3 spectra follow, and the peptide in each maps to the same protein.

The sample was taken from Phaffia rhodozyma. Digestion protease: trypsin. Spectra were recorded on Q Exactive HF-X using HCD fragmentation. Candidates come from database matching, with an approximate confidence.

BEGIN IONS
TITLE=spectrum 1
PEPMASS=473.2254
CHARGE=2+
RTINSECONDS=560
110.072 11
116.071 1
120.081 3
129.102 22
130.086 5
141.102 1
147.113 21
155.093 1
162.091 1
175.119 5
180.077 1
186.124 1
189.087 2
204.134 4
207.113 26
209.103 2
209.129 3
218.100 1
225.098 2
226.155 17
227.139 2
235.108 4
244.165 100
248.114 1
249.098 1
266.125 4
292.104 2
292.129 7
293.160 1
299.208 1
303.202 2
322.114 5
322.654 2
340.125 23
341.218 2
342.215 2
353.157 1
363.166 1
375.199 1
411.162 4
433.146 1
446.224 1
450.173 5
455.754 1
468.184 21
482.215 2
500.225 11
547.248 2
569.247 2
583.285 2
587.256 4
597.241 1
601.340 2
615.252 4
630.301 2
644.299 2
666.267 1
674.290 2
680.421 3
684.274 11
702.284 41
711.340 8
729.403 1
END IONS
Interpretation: SFGAHSDPK (prob. 0.99)
Fragment annotation:
m/z 147.113: y1
m/z 244.165: y2
m/z 446.224: y4
m/z 583.285: y5
m/z 711.340: y7
m/z 235.108: b2
m/z 292.129: b3
m/z 363.166: b4
m/z 500.225: b5
m/z 587.256: b6
m/z 702.284: b7
m/z 129.102: y1-H2O
m/z 130.086: y1-NH3
m/z 226.155: y2-H2O
m/z 227.139: y2-NH3
m/z 482.215: b5-H2O
m/z 569.247: b6-H2O
m/z 684.274: b7-H2O
m/z 207.113: a2
m/z 674.290: a7
m/z 209.103: int AH
m/z 225.098: int HS
m/z 266.125: int GAH
m/z 322.114: int HSD-H2O
m/z 340.125: int HSD
m/z 353.157: int GAHS
m/z 411.162: int AHSD
m/z 110.072: immonium H
m/z 120.081: immonium F

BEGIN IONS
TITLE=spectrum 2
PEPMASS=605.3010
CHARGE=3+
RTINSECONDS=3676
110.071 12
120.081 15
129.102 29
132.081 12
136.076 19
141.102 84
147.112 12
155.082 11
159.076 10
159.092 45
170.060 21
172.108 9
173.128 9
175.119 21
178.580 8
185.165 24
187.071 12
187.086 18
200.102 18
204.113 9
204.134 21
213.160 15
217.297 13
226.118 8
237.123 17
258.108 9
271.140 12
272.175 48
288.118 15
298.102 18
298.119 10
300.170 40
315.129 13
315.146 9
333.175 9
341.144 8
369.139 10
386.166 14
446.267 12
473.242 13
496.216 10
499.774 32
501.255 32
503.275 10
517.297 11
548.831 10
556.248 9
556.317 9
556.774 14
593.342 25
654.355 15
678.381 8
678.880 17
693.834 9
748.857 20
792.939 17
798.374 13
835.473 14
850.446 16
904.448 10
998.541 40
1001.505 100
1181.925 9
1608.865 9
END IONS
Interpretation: IWQADAQPSYHALEGK (prob. 0.98)
Fragment annotation:
m/z 147.112: y1
m/z 204.134: y2
m/z 333.175: y3
m/z 517.297: y5
m/z 654.355: y6
m/z 904.448: y8
m/z 1001.505: y9
m/z 501.255: y9^2
m/z 693.834: y13^2
m/z 300.170: b2
m/z 129.102: y1-H2O
m/z 556.774: y10-NH3^2
m/z 748.857: y14-H2O^2
m/z 272.175: a2
m/z 258.108: int ADA
m/z 315.129: int QAD
m/z 386.166: int QADA
m/z 556.248: int PSYHA
m/z 110.071: immonium H
m/z 136.076: immonium Y
m/z 159.092: immonium W

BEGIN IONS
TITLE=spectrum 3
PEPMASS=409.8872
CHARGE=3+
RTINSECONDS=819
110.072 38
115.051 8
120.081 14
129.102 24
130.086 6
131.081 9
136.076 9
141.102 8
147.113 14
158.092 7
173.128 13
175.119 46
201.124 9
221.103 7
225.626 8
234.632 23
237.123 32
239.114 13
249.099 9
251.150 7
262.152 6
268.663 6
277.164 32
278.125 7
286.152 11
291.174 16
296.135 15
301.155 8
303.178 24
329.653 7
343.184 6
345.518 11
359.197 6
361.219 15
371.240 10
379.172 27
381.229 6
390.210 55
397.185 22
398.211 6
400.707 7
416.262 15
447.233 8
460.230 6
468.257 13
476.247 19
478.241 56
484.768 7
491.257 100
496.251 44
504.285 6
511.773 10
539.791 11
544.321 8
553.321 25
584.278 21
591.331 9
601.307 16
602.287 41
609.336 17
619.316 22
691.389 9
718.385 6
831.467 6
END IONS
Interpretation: SAHTVLQTSQR (prob. 0.99)
Fragment annotation:
m/z 175.119: y1
m/z 303.178: y2
m/z 390.210: y3
m/z 491.257: y4
m/z 619.316: y5
m/z 831.467: y7
m/z 296.135: b3
m/z 397.185: b4
m/z 496.251: b5
m/z 609.336: b6
m/z 158.092: y1-NH3
m/z 286.152: y2-NH3
m/z 601.307: y5-H2O
m/z 602.287: y5-NH3
m/z 301.155: y5-H2O^2
m/z 278.125: b3-H2O
m/z 379.172: b4-H2O
m/z 478.241: b5-H2O
m/z 591.331: b6-H2O
m/z 131.081: a2
m/z 468.257: a5
m/z 173.128: int TV-CO
m/z 201.124: int TV
m/z 221.103: int HT-H2O
m/z 239.114: int HT
m/z 110.072: immonium H

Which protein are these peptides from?
Small ribosomal subunit protein mS23 (A0A0F7SF42).

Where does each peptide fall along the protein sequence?
SAHTVLQTSQR (5-15), SFGAHSDPK (153-161), IWQADAQPSYHALEGK (195-210).

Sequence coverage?
A total of 36 of 265 residues (14%).